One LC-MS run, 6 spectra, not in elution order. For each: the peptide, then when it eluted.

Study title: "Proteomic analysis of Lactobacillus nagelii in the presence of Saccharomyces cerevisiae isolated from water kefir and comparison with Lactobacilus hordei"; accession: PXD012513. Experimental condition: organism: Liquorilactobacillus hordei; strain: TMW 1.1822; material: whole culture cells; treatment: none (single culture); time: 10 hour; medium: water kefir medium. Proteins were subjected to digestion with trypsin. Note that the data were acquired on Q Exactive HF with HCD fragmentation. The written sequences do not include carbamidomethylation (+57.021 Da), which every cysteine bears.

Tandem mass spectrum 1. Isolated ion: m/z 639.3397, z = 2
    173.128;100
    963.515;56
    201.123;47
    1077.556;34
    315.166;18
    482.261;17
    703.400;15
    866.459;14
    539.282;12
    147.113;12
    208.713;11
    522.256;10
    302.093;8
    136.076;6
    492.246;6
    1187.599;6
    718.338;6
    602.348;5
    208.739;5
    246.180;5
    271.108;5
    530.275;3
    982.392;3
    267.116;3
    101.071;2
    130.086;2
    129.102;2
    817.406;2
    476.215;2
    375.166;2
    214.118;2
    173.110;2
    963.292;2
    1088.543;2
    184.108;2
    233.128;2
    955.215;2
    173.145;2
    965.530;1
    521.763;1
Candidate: TVNPYTNELVK
Confidence: firm, 99%
Peaks accounted for:
y1	147.113
y2	246.180
y5	602.348
y6	703.400
y7	866.459
y8	963.515
y8^2+	482.261
y9	1077.556
y9^2+	539.282
b2	201.123
b3	315.166
y1-H2O	129.102
y1-NH3	130.086
y9-H2O^2+	530.275
a2	173.128
internal-VN	214.118
internal-NPY	375.166
internal-NPYT	476.215
internal-PYTNEL	718.338
imm Y	136.076
Eluted at 59.3 min

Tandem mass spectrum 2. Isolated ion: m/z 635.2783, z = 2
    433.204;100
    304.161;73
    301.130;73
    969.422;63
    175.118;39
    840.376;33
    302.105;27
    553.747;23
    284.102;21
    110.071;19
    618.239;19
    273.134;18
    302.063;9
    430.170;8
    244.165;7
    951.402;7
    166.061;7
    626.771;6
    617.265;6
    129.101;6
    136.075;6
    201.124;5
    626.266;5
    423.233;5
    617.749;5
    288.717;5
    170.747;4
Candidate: YHETNSDFTR
Confidence: firm, 99%
Peaks accounted for:
y1	175.118
y3	423.233
y7	840.376
y8	969.422
y9^2+	553.747
b2	301.130
b3	430.170
a2	273.134
p-H2O^2+	626.266
imm H	110.071
imm Y	136.075
p-H2O^2+ M+1	626.771
Eluted at 29.2 min

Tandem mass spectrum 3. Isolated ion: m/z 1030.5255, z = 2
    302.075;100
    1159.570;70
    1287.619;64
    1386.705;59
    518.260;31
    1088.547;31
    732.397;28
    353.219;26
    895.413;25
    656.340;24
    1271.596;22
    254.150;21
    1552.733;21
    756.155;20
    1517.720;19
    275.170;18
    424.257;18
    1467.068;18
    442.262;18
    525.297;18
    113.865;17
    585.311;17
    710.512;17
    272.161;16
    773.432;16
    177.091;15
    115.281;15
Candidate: VATVATMVQANNQTLQDQK
Confidence: firm, 99%
Peaks accounted for:
y2	275.170
y4	518.260
y6	732.397
y9	1088.547
y10	1159.570
y11	1287.619
y12	1386.705
y13	1517.720
b3	272.161
b5	442.262
b8	773.432
b3-H2O	254.150
b4-H2O	353.219
b5-H2O	424.257
b6-H2O	525.297
b7-H2O	656.340
Eluted at 66.7 min

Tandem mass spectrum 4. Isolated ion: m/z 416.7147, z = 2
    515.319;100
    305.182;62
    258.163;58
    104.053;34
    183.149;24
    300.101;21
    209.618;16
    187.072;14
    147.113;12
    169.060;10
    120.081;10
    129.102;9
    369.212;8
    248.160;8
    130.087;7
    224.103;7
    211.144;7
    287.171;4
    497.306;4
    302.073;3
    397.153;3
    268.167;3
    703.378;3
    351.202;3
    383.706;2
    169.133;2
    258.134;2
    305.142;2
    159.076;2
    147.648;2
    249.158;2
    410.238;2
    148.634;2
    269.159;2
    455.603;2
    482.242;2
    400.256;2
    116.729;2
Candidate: EGMPIGTK
Confidence: firm, 99%
Peaks accounted for:
y1	147.113
y2	248.160
y3	305.182
y5	515.319
y5^2+	258.163
y7	703.378
b2	187.072
y1-H2O	129.102
y1-NH3	130.087
y3-H2O	287.171
y4-H2O	400.256
y5-H2O	497.306
y5-H2O^2+	249.158
b2-H2O	169.060
b3-H2O	300.101
b4-H2O	397.153
a2	159.076
internal-PI-CO	183.149
internal-PI	211.144
internal-PIG	268.167
internal-PIGT	369.212
imm M	104.053
Eluted at 38.1 min

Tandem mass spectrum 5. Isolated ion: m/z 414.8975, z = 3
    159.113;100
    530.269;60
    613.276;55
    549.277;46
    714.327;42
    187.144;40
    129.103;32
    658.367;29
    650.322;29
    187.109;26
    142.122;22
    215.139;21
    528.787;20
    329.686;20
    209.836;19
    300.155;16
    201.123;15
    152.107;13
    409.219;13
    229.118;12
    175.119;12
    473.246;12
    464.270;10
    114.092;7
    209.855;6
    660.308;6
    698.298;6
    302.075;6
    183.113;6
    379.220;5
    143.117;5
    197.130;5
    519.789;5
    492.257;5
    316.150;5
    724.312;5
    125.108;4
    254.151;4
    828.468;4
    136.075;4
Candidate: SVEVAVKGPGSGR
Confidence: firm, 99%
Peaks accounted for:
y1	175.119
y5	473.246
y6	530.269
y7	658.367
y7^2+	329.686
y8^2+	379.220
y9	828.468
y10^2+	464.270
b2	187.109
b3	316.150
y11-H2O^2+	519.789
a2	159.113
p-NH3^3+	409.219
internal-VE-CO	201.123
internal-VE	229.118
internal-EVA	300.155
Eluted at 34.8 min

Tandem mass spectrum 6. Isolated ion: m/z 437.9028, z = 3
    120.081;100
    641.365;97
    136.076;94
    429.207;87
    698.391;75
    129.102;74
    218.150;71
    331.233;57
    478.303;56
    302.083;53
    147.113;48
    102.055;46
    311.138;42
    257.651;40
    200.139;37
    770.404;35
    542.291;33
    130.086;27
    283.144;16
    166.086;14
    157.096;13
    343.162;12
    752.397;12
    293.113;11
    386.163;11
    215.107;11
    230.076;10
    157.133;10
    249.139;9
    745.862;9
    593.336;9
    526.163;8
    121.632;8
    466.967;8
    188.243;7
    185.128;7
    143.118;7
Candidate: AKNDIEYFLAK
Confidence: firm, 99%
Peaks accounted for:
y1	147.113
y2	218.150
y3	331.233
y4	478.303
y5	641.365
y6	770.404
b2	200.139
b4	429.207
b4^2+	215.107
b5	542.291
y1-H2O	129.102
y1-NH3	130.086
y6-H2O	752.397
internal-LA-CO	157.133
internal-LA	185.128
internal-ND	230.076
internal-YF-CO	283.144
internal-EY	293.113
internal-YF	311.138
internal-NDI	343.162
imm E	102.055
imm F	120.081
imm Y	136.076
Eluted at 74.1 min